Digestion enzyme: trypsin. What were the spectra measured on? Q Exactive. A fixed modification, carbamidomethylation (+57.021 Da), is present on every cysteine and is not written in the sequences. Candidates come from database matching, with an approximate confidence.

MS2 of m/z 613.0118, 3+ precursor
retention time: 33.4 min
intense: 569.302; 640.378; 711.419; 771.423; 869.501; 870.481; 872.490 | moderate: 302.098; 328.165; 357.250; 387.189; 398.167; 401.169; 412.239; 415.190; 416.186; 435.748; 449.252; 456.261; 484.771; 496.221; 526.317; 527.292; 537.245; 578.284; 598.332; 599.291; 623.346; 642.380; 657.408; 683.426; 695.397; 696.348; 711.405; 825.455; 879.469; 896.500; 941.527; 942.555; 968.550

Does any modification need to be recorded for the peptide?
No.

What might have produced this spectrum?
- KQQAALANAAVDDALLPK, 0.99

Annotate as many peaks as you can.
771.423 = y7; 870.481 = y8; 640.378 = b6; 711.419 = b7; 825.455 = b8; 527.292 = b5; 879.469 = b9-NH3; 357.250 = y3; 941.527 = y9; 302.098 = internal-DDA; 401.169 = internal-AVDD; 896.500 = b9; 435.748 = y8^2; 623.346 = b6-NH3; 456.261 = b4

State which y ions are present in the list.
y3, y7, y8 and y9.

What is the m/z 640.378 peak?
m/z 640.378 corresponds to b6, i.e. the first 6 residues (KQQAAL), charge 1+.